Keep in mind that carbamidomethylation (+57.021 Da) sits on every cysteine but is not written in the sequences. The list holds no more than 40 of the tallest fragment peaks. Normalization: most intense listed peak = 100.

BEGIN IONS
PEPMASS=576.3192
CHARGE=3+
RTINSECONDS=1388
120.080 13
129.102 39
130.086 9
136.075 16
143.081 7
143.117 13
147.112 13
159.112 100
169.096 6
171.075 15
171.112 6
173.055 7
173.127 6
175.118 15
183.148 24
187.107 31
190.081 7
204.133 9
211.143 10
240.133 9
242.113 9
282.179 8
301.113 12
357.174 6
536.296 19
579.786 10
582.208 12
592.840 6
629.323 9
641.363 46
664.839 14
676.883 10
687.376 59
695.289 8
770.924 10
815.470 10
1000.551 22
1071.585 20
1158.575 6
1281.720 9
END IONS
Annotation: 143.117 is GL-CO internal | 159.112 is a2+ | 169.096 is b2-H2O+ | 171.112 is GL internal | 175.118 is y1+ | 183.148 is PI-CO internal | 187.107 is b2+ | 211.143 is PI internal | 282.179 is API internal | 357.174 is b4-H2O+ | 536.296 is y11++ | 592.840 is y12++ | 641.363 is y13++ | 676.883 is y14++ | 687.376 is y7+ | 770.924 is y16++ | 815.470 is y8+ | 1000.551 is y10+ | 1071.585 is y11+ | 1281.720 is y13+
Sequences that fit:
* SVSTAPIAGQKPGTSGLR (0.99)
Chemical formula: C73H127N23O25
Monoisotopic mass: 1725.9373 Da
Matched intensity: 65%
Bond coverage: 9 of 17
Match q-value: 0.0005
From protein: UDP-Glucose-Pyrophosphorylase/Phosphoglucomutase (UGP/PGM, B7GE51)
Organism: Phaeodactylum tricornutum
Measured neutral mass: 1725.936 Da
Residues whose order the peaks leave open: S1-V2, S3-T4, G9-Q10, P12-L17

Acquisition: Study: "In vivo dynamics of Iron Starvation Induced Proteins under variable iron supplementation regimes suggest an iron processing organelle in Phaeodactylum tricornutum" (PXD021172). Sample source (organism): Phaeodactylum tricornutum. Proteins were cut into peptides with trypsin. Analysis was carried out on Q Exactive Plus.